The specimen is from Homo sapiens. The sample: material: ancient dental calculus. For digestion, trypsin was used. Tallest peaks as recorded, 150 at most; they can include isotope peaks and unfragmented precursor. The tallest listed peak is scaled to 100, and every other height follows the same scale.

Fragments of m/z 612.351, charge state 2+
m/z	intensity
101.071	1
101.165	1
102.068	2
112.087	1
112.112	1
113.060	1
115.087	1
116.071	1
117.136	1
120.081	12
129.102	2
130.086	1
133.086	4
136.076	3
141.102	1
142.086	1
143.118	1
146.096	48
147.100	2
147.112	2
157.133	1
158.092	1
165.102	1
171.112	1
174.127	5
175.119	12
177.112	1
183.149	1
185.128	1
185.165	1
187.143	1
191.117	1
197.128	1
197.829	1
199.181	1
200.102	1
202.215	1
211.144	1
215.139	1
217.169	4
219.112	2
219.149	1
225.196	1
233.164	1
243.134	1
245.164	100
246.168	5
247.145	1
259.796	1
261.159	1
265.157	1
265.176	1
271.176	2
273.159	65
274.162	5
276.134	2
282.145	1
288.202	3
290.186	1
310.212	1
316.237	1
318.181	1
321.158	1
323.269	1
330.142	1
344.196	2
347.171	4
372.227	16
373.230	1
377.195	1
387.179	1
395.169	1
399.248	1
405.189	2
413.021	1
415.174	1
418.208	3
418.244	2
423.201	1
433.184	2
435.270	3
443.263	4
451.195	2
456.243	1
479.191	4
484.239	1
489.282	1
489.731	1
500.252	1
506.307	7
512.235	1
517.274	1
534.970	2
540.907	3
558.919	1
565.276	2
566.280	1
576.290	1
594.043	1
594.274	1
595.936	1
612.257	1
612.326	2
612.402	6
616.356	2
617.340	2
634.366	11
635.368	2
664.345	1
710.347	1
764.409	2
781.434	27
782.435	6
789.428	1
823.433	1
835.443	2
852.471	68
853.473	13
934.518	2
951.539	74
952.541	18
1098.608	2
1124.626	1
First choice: [+26.0157]-VFVAFQAFLR - 0.85
PTMs: an acetaldehyde adduct on the N-terminus; Monoisotopic mass: 1222.6863 Da; Backbone bonds with an ion: 9 of 9; Precursor neutral mass: 1222.687 Da; Residues whose order the peaks leave open: none
Annotated peaks: Q immonium 101.071 | R-NH3 immonium 112.087 | F immonium 120.081 | internal VA-CO 143.118 | y1-NH3 158.092 | internal VA 171.112 | y1 175.119 | internal AF-CO 191.117 | internal QA 200.102 | internal AF 219.112 | internal FV-CO 219.149 | internal FL-CO 233.164 | a2 245.164 | a2 13C 246.168 | internal FV 247.145 | internal FL 261.159 | y2-NH3 271.176 | b2 273.159 | b2 13C 274.162 | internal FQ 276.134 | y2 288.202 | internal FVA 318.181 | internal AFQ 347.171 | b3 372.227 | b3 13C 373.230 | internal AFQA 418.208 | y3-NH3 418.244 | y3 435.270 | b4 443.263 | y4-NH3 489.282 | y4 506.307 | y5-NH3 617.340 | y5 634.366 | y5 13C 635.368 | y6-NH3 764.409 | y6 781.434 | y6 13C 782.435 | b7 789.428 | y7-NH3 835.443 | y7 852.471 | y7 13C 853.473 | y8-NH3 934.518 | y8 951.539 | y8 13C 952.541 | y9 1098.608